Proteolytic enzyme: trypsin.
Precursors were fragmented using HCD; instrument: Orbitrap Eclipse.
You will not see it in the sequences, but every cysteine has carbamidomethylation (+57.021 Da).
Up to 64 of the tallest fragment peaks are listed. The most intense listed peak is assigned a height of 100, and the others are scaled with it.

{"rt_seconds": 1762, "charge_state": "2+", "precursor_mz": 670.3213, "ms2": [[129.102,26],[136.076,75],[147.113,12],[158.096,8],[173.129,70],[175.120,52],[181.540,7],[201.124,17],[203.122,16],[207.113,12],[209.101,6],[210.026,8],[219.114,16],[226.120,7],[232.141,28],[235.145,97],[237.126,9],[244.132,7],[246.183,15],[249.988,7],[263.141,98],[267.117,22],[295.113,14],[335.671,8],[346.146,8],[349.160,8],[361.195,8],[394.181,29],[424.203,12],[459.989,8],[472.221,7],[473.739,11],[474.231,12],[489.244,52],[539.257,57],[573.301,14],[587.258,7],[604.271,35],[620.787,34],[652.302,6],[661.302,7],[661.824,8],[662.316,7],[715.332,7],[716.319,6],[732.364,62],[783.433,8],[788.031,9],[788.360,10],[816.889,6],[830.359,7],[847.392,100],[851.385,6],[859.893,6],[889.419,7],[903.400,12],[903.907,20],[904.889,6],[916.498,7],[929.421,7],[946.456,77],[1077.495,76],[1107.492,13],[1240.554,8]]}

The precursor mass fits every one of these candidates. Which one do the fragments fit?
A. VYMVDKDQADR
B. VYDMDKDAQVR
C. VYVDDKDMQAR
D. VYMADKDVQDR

Pick A, VYMVDKDQADR. For the b and y ions, the match counts are 14 for A, 6 for B, 6 for C and 9 for D.

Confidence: 0.99
Ion assignments: 136.076 imm Y; 175.120 y(1); 235.145 a(2); 244.132 int. DK; 263.141 b(2); 267.117 int. YM-28; 295.113 int. YM; 346.146 int. MVD; 394.181 b(3); 424.203 y(7)^2; 472.221 y(4)-17; 473.739 y(8)^2; 489.244 y(4); 539.257 y(9)^2; 604.271 y(5); 620.787 y(10)^2; 715.332 y(6)-17; 732.364 y(6); 830.359 y(7)-17; 847.392 y(7); 929.421 y(8)-17; 946.456 y(8); 1077.495 y(9); 1240.554 y(10)